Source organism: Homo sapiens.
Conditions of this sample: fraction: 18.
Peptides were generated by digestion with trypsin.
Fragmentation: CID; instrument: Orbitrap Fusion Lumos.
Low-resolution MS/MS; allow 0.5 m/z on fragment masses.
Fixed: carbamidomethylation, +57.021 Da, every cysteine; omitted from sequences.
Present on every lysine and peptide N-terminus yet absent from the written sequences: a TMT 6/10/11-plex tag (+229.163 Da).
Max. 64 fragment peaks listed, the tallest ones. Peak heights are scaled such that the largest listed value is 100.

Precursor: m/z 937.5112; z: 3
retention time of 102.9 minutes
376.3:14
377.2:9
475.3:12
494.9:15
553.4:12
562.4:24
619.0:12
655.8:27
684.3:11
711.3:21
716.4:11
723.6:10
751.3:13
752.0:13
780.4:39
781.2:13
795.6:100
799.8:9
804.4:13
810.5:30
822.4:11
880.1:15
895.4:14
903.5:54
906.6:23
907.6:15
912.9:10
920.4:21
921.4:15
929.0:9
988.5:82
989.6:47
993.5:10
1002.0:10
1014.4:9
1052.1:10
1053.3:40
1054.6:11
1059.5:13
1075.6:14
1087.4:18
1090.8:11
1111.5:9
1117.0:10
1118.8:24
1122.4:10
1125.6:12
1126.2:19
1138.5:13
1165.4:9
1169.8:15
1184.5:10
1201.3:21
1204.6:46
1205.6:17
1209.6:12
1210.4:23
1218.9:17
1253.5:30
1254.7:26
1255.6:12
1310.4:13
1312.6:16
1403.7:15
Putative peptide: TDPPAVNGASLGPSISEPDLTSVK (90%)
Formula: C117[13C]8H206N28[15N]2O42 | Protein match: Tyrosine-protein phosphatase non-receptor type 14 (PTPN14, Q15678) | Location: 794-817
Fragment ions:
376.3	y1 +K
475.3	y2 +V
562.4	y3 +S
988.5	y7
494.9	y7 2+
1204.6	y9 +SE
751.3	y12 2+ +PSI
780.4	y13 2+ +G
880.1	y15 2+ +SL
711.3	b5
810.5	b6 +V
1122.4	b10-NH3
906.6	y16-H2O 2+ or b7-H2O
1125.6	b21 2+ or y21-H2O 2+
989.6	y7 isotope
1205.6	y9 isotope